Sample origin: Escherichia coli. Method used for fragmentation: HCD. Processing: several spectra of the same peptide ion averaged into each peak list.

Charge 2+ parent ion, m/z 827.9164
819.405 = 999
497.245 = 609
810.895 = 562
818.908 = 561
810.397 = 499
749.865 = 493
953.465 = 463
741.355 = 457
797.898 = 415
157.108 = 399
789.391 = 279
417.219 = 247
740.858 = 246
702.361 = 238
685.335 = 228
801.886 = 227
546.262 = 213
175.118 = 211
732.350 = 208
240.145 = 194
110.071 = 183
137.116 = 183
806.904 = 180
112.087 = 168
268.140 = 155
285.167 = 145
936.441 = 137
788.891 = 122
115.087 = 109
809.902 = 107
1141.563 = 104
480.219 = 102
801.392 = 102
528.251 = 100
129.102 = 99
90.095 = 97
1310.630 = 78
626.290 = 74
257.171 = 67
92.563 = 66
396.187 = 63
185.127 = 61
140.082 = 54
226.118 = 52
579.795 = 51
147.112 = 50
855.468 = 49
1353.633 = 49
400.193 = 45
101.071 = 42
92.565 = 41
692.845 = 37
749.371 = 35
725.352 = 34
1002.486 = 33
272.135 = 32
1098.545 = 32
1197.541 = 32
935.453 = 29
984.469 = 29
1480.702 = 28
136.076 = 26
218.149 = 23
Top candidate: RQPDEVLDREAGNR [0.99]
Elemental formula: C66H111N25O25
Theoretical neutral mass: 1653.8183 Da
Intensity explained: 63%
Protein's organism: Escherichia coli
Peak assignments:
819.405 = 999 <parent-NH3²⁺>
497.245 = 609 <b4>
810.895 = 562 <none>
818.908 = 561 <parent-H2O²⁺>
810.397 = 499 <none>
749.865 = 493 <y13²⁺>
953.465 = 463 <b8>
741.355 = 457 <y13-NH3²⁺>
797.898 = 415 <none>
157.108 = 399 <y1-H2O>
789.391 = 279 <none>
417.219 = 247 <y4>
740.858 = 246 <b13²⁺>
702.361 = 238 <y6>
685.335 = 228 <y6-NH3>
801.886 = 227 <none>
546.262 = 213 <y5>
175.118 = 211 <y1>
732.350 = 208 <b13-NH3²⁺>
240.145 = 194 <none>
110.071 = 183 <none>
137.116 = 183 <none>
806.904 = 180 <none>
112.087 = 168 <imm. R-NH3>
268.140 = 155 <b2-NH3>
285.167 = 145 <b2>
936.441 = 137 <b8-NH3>
788.891 = 122 <none>
115.087 = 109 <none>
809.902 = 107 <none>
1141.563 = 104 <y10-NH3>
480.219 = 102 <b4-NH3>
801.392 = 102 <none>
528.251 = 100 <y5-H2O>
129.102 = 99 <none>
90.095 = 97 <none>
1310.630 = 78 <none>
626.290 = 74 <b5>
257.171 = 67 <a2>
92.563 = 66 <none>
396.187 = 63 <none>
185.127 = 61 <none>
140.082 = 54 <none>
226.118 = 52 <internal-QP>
579.795 = 51 <y10²⁺>
147.112 = 50 <none>
855.468 = 49 <none>
1353.633 = 49 <y12-NH3>
400.193 = 45 <y4-NH3>
101.071 = 42 <imm. Q>
92.565 = 41 <none>
692.845 = 37 <none>
749.371 = 35 <none>
725.352 = 34 <b6>
1002.486 = 33 <none>
272.135 = 32 <y2-NH3>
1098.545 = 32 <none>
1197.541 = 32 <none>
935.453 = 29 <b8-H2O>
984.469 = 29 <none>
1480.702 = 28 <b13>
136.076 = 26 <none>
218.149 = 23 <none>